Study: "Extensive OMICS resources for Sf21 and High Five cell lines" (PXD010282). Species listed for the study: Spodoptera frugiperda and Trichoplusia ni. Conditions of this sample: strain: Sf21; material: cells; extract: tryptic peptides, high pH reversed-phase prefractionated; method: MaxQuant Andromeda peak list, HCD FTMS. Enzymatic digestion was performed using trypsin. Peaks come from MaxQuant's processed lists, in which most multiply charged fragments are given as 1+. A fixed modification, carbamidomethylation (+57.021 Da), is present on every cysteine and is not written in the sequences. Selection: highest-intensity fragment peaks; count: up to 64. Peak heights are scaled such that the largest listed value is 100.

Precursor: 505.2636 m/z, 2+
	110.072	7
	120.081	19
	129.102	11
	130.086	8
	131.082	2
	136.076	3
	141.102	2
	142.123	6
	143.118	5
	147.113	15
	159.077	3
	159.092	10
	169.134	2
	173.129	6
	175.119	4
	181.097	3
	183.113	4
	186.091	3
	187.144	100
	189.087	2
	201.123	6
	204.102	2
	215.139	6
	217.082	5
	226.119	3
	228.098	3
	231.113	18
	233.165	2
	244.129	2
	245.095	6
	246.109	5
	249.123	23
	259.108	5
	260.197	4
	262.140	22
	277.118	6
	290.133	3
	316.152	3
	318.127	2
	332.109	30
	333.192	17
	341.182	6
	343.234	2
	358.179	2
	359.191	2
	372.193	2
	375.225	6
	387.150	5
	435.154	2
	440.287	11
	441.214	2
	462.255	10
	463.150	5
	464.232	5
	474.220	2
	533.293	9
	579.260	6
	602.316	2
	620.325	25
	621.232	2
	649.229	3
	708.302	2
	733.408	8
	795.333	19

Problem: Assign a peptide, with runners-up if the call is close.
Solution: EFLSASIDK (prob. 0.99)

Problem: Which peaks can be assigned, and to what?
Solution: imm(F) at 120.081, y1-H2O at 129.102, y1-NH3 at 130.086, y1 at 147.113, int(SAS-H2O) at 228.098, y2-H2O at 244.129, int(SAS) at 246.109, a2 at 249.123, b2-H2O at 259.108, y2 at 262.140, b2 at 277.118, int(SID) at 316.152, int(LSAS) at 359.191, b3-H2O at 372.193, y3 at 375.225, y4 at 462.255, y5 at 533.293, y6-H2O at 602.316, y6 at 620.325, y7 at 733.408

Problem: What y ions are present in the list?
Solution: y1, y2, y3, y4, y5, y6 and y7.

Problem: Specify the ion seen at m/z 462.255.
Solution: m/z 462.255 is due to y4, that is, the last 4 residues (SIDK), charge 1+.

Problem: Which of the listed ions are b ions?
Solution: b2.

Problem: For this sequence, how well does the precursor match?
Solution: Calculated m/z: 505.2637; error: -0.1 ppm.